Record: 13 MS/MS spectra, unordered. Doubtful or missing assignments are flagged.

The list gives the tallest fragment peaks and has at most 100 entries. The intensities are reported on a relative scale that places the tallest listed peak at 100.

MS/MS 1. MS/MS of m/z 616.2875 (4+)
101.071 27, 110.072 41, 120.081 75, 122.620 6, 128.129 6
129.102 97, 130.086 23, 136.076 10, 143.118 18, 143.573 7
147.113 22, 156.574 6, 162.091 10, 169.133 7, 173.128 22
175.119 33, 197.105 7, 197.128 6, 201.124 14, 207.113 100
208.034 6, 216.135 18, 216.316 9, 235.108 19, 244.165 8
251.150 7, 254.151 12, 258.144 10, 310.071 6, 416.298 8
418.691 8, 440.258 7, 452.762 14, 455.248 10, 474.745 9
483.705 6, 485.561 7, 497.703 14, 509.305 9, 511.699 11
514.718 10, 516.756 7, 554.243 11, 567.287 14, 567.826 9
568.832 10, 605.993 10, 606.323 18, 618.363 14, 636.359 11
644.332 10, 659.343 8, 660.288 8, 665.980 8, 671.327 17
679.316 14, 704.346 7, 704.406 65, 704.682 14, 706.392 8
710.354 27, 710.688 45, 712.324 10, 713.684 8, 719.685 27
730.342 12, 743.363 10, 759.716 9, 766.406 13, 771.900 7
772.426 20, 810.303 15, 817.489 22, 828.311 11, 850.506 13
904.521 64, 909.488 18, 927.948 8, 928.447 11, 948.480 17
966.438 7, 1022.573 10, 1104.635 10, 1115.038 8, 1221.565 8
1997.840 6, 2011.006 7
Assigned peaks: -
Assignment: no peptide assigned
Precursor neutral mass: 2461.121 Da

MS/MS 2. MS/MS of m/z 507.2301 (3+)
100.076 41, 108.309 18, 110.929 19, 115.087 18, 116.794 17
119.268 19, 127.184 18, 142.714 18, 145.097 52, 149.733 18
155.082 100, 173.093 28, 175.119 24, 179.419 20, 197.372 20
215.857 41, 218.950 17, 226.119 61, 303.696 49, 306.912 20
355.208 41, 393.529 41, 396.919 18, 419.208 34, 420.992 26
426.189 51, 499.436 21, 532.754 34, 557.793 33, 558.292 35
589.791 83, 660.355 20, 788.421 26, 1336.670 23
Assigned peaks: -
Assignment: no confident match
Precursor neutral mass: 1518.668 Da

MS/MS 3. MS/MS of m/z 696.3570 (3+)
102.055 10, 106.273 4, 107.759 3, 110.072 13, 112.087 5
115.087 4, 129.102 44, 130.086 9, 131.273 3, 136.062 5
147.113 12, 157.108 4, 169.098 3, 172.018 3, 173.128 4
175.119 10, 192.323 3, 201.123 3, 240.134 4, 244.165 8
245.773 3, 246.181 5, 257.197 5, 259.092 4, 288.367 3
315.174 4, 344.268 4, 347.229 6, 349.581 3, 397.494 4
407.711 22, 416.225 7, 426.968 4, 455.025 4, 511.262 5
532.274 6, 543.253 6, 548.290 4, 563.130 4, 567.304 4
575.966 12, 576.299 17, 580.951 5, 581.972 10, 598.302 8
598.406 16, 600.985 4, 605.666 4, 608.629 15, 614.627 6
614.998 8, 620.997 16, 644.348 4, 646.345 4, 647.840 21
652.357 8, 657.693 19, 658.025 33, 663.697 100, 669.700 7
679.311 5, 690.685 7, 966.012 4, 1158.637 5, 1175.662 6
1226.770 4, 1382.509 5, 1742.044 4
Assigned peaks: -
Assignment: no confident match
Precursor neutral mass: 2086.049 Da

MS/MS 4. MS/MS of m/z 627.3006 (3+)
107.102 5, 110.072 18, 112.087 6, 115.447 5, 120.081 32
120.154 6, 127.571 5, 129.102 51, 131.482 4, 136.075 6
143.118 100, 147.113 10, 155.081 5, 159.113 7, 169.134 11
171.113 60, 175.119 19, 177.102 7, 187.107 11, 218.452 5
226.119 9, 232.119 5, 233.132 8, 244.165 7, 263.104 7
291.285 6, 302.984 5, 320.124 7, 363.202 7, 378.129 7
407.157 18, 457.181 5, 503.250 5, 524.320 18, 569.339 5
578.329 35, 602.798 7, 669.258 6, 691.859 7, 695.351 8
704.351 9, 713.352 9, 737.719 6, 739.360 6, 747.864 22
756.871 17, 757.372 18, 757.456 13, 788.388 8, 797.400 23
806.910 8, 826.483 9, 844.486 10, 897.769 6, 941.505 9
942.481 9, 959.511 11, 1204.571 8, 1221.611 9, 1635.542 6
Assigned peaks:
  143.118 a2
  171.113 b2
  129.102 y1-H2O
  120.081 Imm-F
  757.372 y14-H3PO4++ M+1
  407.157 internal SGFD
  756.871 y14-H3PO4++
  757.456 y7-H3PO4
  959.511 y9-H3PO4
  147.113 y1
  844.486 y8-H3PO4
  1221.611 y11-H3PO4
  942.481 y8
  713.352 y13-H3PO4++
  1204.571 y10
  602.798 y10++
  378.129 internal DFD
  320.124 internal GFD
Assignment: AVVSGFDFDSPTSS(ph)KKK (40%); alternatively AVVSGFDFDSPTS(ph)SKKK (25%); alternatively AVVSGFDFDSPT(ph)SSKKK (20%); alternatively AVVSGFDFDS(ph)PTSSKKK (10%)
Protein: Rho guanine nucleotide exchange factor 26 (ARHGEF26, Q96DR7)
Precursor neutral mass: 1878.880 Da

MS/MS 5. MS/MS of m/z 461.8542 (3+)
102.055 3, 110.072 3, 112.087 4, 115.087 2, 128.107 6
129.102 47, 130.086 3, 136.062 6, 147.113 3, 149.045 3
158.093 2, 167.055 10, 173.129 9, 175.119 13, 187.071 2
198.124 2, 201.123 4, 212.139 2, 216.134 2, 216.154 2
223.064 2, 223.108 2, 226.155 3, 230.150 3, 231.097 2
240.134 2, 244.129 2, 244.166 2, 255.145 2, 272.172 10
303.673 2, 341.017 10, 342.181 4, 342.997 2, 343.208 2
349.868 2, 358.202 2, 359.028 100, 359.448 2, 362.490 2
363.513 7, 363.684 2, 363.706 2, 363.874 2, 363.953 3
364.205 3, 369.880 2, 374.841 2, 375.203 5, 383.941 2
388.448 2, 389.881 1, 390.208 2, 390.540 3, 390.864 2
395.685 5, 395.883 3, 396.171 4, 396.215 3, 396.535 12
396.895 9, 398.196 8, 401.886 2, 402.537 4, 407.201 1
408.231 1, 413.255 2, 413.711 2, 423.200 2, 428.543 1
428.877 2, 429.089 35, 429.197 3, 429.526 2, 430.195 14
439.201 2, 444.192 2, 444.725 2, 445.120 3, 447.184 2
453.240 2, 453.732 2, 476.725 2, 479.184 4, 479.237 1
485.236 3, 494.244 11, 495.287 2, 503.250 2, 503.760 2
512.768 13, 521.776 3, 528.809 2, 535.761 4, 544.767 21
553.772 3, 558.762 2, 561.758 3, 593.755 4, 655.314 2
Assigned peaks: -
Assignment: no confident match
Precursor neutral mass: 1382.541 Da

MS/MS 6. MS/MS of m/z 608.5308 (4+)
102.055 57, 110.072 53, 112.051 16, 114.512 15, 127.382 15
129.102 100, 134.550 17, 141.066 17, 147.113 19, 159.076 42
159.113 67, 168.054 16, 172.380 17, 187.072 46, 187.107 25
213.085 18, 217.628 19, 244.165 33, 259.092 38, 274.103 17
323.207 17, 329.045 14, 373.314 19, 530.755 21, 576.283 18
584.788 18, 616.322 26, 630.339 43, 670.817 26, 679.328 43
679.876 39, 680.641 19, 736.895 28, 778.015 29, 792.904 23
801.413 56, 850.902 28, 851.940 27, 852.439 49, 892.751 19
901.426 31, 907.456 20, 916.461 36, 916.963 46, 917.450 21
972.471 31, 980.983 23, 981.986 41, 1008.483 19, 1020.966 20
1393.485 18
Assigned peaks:
  129.102 y1-H2O
  159.113 a2
  102.055 Imm-E
  801.413 y15-H3PO4++
  110.072 Imm-H
  852.439 y16-H3PO4++ M+1
  916.963 y17-H3PO4++ M+1
  679.328 y12++
  630.339 y12-H3PO4++
  679.876 y13-H3PO4++
  916.461 y17-H3PO4++
  244.165 y2
  778.015 y21+++
  736.895 y14-H3PO4++
  851.940 y16-H3PO4++
  670.817 y12-NH3++
  187.107 b2
  980.983 y18-H3PO4++
  917.450 y17-H3PO4++ M+2
  1020.966 y18-H2O++
  147.113 y1
  274.103 internal SGE
Assignment: VSGEEETENVGGANRHPRTS(ph)PK (85%); alternatively VSGEEETENVGGANRHPRT(ph)SPK (10%)
Intensity explained: 56%
Bonds covered: 5 of 21
Protein: BLOC-1-related complex subunit 6 (BORCS6, Q96GS4)
Precursor neutral mass: 2430.094 Da

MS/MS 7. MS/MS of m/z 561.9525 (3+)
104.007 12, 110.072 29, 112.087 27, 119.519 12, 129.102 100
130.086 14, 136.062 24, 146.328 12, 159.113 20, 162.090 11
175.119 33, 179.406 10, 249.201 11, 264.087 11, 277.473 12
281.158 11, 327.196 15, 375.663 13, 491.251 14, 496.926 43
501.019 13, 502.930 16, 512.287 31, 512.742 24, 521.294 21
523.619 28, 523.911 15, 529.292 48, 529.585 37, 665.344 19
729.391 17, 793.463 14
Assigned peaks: -
Assignment: unknown
Precursor neutral mass: 1682.836 Da

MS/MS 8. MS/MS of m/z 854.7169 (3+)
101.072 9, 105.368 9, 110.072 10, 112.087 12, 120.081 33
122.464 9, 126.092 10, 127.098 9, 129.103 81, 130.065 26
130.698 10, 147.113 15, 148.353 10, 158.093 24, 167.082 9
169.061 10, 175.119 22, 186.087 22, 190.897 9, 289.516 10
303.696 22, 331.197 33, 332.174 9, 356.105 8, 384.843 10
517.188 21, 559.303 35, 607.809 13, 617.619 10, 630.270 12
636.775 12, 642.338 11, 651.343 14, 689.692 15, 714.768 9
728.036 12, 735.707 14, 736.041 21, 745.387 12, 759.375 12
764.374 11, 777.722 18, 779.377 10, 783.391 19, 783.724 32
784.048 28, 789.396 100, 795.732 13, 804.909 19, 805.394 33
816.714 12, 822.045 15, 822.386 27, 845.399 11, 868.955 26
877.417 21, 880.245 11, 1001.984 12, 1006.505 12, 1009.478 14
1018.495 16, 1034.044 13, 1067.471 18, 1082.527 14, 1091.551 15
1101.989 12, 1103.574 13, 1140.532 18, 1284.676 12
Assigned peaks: -
Assignment: unassigned
Precursor neutral mass: 2561.129 Da

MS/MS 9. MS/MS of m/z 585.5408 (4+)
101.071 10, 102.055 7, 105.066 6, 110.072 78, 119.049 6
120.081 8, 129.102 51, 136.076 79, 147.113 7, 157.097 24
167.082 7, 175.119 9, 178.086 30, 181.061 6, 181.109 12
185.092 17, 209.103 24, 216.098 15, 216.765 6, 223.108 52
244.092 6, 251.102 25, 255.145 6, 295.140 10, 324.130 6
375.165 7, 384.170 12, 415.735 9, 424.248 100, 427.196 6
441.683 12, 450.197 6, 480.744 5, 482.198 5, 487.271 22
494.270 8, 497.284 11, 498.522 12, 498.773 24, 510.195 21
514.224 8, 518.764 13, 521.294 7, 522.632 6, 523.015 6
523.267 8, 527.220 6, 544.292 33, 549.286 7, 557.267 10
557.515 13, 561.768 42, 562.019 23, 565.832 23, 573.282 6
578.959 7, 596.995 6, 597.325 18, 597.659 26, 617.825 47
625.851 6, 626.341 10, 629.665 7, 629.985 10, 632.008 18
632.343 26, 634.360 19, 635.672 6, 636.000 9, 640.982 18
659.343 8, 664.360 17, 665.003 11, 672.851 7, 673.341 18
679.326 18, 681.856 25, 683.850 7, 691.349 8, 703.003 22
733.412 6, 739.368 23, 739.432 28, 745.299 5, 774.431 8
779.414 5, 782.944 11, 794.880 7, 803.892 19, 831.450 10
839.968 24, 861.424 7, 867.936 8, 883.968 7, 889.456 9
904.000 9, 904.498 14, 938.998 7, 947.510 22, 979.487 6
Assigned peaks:
  136.076 Imm-Y
  110.072 Imm-H
  223.108 a2
  129.102 y1-H2O
  739.432 y13-H3PO4++
  251.102 b2
  839.968 y15-H3PO4++
  565.832 y10-H3PO4++
  947.510 y17-H3PO4++
  634.360 y11-H3PO4++
  904.498 y16-H3PO4++ M+1
  782.944 y14-H3PO4++
  497.284 y9-H3PO4++
  101.071 Imm-Q
  904.000 y16-H3PO4++
  636.000 y16+++ M+1
  514.224 internal PSQNS
  523.267 y18++++ M+1
  147.113 y1
  635.672 y16+++
  523.015 y18++++
  427.196 internal PSQN
  482.198 y4
  779.414 y13-H2O++
  480.744 y8-H2O++
Assignment: YSPSQNSPIHHIPSRRS(ph)PAK (80%); alternatively YSPSQNSPIHHIPS(ph)RRSPAK (20%)
Protein: Bcl-2-associated transcription factor 1 (BCLAF1, Q9NYF8)
Precursor neutral mass: 2338.134 Da

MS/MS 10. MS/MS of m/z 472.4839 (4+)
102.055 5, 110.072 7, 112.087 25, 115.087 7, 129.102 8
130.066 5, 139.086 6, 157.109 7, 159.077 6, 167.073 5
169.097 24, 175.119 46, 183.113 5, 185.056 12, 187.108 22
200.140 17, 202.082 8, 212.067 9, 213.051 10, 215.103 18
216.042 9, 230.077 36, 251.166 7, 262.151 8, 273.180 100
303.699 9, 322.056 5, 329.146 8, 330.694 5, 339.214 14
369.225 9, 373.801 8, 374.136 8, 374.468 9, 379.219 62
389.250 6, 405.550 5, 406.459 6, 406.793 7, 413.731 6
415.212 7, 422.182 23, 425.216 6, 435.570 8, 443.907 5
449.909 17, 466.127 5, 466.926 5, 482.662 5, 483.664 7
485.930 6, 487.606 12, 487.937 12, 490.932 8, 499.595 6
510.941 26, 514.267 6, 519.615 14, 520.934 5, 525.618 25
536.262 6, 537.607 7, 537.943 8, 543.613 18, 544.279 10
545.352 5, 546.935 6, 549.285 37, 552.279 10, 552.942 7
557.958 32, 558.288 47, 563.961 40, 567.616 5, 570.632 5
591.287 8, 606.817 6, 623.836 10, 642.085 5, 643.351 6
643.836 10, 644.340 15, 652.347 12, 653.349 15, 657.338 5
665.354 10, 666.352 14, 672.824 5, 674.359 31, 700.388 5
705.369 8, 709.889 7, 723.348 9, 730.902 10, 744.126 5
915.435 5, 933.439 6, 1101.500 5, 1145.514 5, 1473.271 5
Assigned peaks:
  273.180 y4++
  379.219 y6++
  175.119 y1
  674.359 y11-H3PO4++
  112.087 Imm-R-NH3
  187.108 a2
  215.103 b2
  730.902 y12-H3PO4++
  623.836 y10-H3PO4++
  723.348 y11++
  591.287 y9++
  329.146 b3
  157.109 y1-H2O
  413.731 y7-H3PO4++
  643.351 y5-NH3
  545.352 y4
  672.824 y10++
  330.694 y5++
Assignment: VDNLTYRTS(ph)PDTLRR (95%)
Intensity explained: 31%
Bonds covered: 9 of 14
Protein: Serine/arginine-rich splicing factor 2 (SRSF2, Q01130)
Precursor neutral mass: 1885.906 Da

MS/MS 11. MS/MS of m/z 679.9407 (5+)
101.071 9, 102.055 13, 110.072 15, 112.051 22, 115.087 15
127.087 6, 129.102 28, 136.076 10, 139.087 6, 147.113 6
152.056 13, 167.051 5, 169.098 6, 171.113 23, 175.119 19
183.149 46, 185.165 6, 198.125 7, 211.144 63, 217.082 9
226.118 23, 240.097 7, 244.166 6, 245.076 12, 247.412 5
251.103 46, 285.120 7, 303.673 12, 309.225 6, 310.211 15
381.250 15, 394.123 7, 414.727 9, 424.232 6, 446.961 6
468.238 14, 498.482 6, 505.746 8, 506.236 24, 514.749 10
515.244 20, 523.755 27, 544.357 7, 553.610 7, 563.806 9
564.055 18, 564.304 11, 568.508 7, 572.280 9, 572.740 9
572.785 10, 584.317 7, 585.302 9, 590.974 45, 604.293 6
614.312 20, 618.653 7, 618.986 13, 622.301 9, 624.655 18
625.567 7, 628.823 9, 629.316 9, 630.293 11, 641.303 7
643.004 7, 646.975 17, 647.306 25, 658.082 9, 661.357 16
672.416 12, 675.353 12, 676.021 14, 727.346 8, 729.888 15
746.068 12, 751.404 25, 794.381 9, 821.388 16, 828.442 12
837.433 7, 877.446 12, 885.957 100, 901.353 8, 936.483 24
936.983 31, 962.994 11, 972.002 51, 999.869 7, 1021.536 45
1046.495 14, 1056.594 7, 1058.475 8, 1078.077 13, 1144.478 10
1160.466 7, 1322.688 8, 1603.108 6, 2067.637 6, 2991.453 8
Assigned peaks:
  885.957 y14++
  211.144 internal PL
  972.002 y16++
  183.149 internal PL-CO
  1021.536 y17++
  590.974 y14+++
  936.983 y15++ M+1
  523.755 b11-H3PO4++
  751.404 y19+++
  936.483 y15++
  226.118 internal PQ
  171.113 internal VA
  175.119 y1
  624.655 y15+++
  821.388 b9-H3PO4
  661.357 y10++
  729.888 y11++
  310.211 internal PLV
  110.072 Imm-H
  381.250 internal PLVA
  1046.495 b11-H3PO4
  1078.077 y18++
  672.416 y5
  877.446 y14-NH3++
  962.994 y16-H2O++
  1144.478 b11
  572.785 b12-H3PO4++ M+1
  628.823 b13-H3PO4++
  572.740 b11++
  629.316 b13-H3PO4++ M+1
  101.071 Imm-Q
  572.280 b12-H3PO4++
  901.353 b9-H2O
  727.346 b14++
  584.317 y9-NH3++
  1056.594 y8
  837.433 y13++
  544.357 y4
  285.120 b4-H3PO4
  198.125 internal PQ-CO
Assignment: GSAS(ph)PHKSSPQPLVATPSQHHQQQQQQIKR (75%); alternatively GS(ph)ASPHKSSPQPLVATPSQHHQQQQQQIKR (15%); alternatively GSASPHKSS(ph)PQPLVATPSQHHQQQQQQIKR (10%)
Protein: CXXC-type zinc finger protein 1 (CXXC1, Q9P0U4)
Precursor neutral mass: 3394.667 Da

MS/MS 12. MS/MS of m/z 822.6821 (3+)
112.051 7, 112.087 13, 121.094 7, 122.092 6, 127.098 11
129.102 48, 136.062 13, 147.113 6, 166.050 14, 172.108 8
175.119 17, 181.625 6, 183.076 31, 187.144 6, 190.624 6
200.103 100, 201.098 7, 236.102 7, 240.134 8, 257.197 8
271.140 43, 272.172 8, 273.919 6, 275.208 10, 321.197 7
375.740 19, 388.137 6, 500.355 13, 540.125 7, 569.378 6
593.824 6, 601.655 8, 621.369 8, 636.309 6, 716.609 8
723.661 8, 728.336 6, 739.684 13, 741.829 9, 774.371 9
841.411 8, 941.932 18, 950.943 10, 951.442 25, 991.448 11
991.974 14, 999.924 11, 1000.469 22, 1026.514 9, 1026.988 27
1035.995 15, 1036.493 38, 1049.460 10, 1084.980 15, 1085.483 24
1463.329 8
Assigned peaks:
  200.103 b2
  129.102 y1-H2O
  271.140 b3
  183.076 b2-NH3
  1085.483 y19-H3PO4++ M+1
  1084.980 y19-H3PO4++
  500.355 y4
  999.924 y17-H3PO4++
  1049.460 y18-H3PO4++
  275.208 y2
  841.411 y7
  257.197 y2-H2O
  172.108 a2
  593.824 y11-H3PO4++
  569.378 y5-H3PO4
  388.137 internal EEE
  147.113 y1
Assignment: AQAVS(ph)EEEEEEEGKSSS(ph)PKKK (80%); alternatively other (20%)
Precursor neutral mass: 2465.024 Da

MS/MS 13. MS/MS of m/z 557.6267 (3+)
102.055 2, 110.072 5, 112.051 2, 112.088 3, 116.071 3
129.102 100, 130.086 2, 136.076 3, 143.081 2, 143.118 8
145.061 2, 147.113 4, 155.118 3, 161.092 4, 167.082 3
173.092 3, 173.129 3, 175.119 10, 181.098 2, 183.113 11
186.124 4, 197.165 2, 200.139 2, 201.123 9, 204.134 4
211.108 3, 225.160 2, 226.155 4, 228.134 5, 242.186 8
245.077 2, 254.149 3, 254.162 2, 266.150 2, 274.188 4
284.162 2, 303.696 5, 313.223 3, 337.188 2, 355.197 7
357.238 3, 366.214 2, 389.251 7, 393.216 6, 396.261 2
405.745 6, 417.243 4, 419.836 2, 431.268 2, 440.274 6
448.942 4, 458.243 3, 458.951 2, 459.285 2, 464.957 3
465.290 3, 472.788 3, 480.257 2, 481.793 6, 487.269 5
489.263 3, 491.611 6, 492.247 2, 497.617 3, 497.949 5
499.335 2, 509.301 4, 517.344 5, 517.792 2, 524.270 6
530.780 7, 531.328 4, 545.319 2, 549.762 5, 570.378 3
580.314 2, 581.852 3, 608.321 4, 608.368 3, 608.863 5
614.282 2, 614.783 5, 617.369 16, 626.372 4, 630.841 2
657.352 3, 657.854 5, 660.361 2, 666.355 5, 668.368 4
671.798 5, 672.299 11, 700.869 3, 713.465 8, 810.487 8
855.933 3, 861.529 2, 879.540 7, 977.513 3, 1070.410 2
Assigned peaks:
  129.102 y1-H2O
  242.186 b2
  713.465 y7
  879.540 y9-H3PO4
  389.251 y4
  530.780 y10-H3PO4++
  440.274 y9-H3PO4++
  666.355 y13-H3PO4++
  517.344 y5
  204.134 y2
  147.113 y1
  186.124 y2-H2O
  489.263 y9++
  977.513 y9
  313.223 b3
  357.238 y7++
  130.086 y1-NH3
  580.314 y11-H3PO4++
  396.261 b4-H2O
  630.841 y12-H3PO4++
  225.160 b2-NH3
  480.257 y9-H2O++
Assignment: LKATVT(ph)PS(ph)PVKGKGK (98%)
Intensity explained: 38%
Bonds covered: 8 of 14
Protein: Nuclear ubiquitous casein and cyclin-dependent kinase substrate 1 (NUCKS1, Q9H1E3)
Precursor neutral mass: 1669.858 Da

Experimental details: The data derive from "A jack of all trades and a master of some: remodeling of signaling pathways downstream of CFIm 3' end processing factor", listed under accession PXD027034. Material from Homo sapiens was analysed. Instrument: Q Exactive HF.